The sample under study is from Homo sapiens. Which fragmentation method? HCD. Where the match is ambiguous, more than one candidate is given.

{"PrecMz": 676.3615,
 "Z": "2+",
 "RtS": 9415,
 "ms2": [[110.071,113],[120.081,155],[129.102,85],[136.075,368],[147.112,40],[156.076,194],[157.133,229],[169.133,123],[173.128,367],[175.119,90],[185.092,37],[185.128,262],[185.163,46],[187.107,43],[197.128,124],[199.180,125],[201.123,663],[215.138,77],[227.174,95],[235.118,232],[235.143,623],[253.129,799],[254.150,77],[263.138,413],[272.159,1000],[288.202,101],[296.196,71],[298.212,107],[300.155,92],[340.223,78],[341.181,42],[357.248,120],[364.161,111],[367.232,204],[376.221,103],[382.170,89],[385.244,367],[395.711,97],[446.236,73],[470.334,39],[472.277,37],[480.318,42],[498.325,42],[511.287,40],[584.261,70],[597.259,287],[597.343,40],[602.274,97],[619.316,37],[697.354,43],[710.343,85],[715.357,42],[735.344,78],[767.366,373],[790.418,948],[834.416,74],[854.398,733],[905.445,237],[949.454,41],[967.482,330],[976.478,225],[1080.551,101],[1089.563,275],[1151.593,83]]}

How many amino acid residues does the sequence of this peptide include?
Its length is 13 residues.

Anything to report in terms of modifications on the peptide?
No modification to report.

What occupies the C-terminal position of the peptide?
Histidine, written H.

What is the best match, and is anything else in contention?
  SLALLSGLSQEPH - 99%

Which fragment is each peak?
H immonium 110.071
y1+ 156.076
int LA-CO 157.133
a2+ 173.128
int LA 185.128
int LL-CO 199.180
b2+ 201.123
int LL 227.174
y2-H2O+ 235.118
y2+ 253.129
b3-H2O+ 254.150
b3+ 272.159
int LAL 298.212
a4+ 357.248
y3-H2O+ 364.161
b4-H2O+ 367.232
y3+ 382.170
b4+ 385.244
a5+ 470.334
b5-H2O+ 480.318
b5+ 498.325
y5+ 597.259
y6+ 710.343
y7+ 767.366
y8+ 854.398
y9+ 967.482
y11+ 1151.593

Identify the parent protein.
Gasdermin-D (GSDMD, P57764), residues 472 to 484.

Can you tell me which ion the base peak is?
The ion at m/z 272.159 is b3+, corresponding to the first 3 residues (SLA), charge 1+.